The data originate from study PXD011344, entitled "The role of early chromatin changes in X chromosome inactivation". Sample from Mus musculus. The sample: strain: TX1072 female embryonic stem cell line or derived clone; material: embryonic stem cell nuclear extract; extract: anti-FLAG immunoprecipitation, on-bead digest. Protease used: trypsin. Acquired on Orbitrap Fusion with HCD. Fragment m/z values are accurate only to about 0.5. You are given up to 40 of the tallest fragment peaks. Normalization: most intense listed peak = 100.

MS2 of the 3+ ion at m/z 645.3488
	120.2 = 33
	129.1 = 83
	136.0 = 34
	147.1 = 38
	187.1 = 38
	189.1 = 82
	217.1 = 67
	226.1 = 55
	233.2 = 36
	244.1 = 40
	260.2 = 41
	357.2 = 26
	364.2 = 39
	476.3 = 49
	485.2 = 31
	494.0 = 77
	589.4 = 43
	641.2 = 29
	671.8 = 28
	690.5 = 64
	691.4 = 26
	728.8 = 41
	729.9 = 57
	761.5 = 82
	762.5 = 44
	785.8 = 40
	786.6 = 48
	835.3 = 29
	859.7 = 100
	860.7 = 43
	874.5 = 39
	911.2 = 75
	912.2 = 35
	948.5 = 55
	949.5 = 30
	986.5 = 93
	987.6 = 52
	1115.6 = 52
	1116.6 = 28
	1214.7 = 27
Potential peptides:
1) LCFLDKVEPQATISEIK	very high, 99%
Mods: none | Theoretical neutral mass: 1933.0231 Da | Mass error: +0.8 ppm | Bond coverage: 13 of 16 | Source protein: Very-long-chain enoyl-CoA reductase (Tecr, Q9CY27) | Position in protein: 17-33 | Organism: Mus musculus | Neutral mass: 1933.025 Da | Stretches of unproven order: L4-D5, P9-Q10, S14-E15
What each peak is:
mz,ion
147.1,y1
260.2,y2
476.3,y4
589.4,y5
690.5,y6
761.5,y7
986.5,y9
494.0,y9++
1115.6,y10
1214.7,y11
671.8,y12++
859.7,y15++
911.2,y16++
217.1,b2
364.2,b3
948.5,b8
129.1,y1-H2O
189.1,a2
120.2,immonium F
691.4,y6 isotope
762.5,y7 isotope
949.5,b8 isotope
987.6,y9 isotope
1116.6,y10 isotope